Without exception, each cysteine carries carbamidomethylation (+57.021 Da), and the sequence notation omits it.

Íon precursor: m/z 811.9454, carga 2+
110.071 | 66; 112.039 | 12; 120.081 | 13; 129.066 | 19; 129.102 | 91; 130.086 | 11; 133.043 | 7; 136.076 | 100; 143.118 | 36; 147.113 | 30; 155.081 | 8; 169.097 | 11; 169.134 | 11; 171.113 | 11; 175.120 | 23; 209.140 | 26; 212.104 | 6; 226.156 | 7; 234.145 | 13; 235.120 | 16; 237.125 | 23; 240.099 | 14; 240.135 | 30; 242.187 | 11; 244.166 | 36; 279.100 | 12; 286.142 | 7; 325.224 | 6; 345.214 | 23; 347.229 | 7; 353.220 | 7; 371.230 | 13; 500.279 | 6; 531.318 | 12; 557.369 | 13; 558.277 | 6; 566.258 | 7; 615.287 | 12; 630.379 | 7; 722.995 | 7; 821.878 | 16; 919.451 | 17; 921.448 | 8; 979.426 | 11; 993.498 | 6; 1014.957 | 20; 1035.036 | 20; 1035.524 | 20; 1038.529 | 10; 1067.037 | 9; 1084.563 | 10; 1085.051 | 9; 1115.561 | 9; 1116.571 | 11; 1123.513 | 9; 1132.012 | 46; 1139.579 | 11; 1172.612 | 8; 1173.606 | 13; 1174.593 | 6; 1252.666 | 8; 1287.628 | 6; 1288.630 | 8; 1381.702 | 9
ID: IKELTSFCSPIISK
ID confidence: 0.90
Other possibilities: none in contention
PTMs: only the fixed ones
Formula: C73H123N17O22S
Mass error: +0.8 ppm
Intensity explained: 23%
Backbone bonds with an ion: 8 of 13
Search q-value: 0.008
From protein: Heat shock 70 kDa protein 4 (HSPA4, G1SV05)
Protein positions: 769-782
Taxon: Oryctolagus cuniculus
Precursor neutral mass: 1621.876 Da
Residues whose order the peaks leave open: I1-K2, S6-S9, P10-I11
What each peak is: 129.102 = y1-H2O; 147.113 = y1; 371.230 = b3; 234.145 = y2; 557.369 = y5; 120.081 = Imm-F; 1139.579 = y10; 242.187 = b2; 130.086 = y1-NH3; 1038.529 = y9; 1381.702 = y12; 1252.666 = y11; 347.229 = y3; 133.043 = Imm-C(cam); 353.220 = b3-H2O

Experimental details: Biological source: Oryctolagus cuniculus. Conditions of this sample: material: brain-derived extracellular vesicles. The enzyme used for digestion was trypsin. Acquisition instrument: Orbitrap Exploris 240.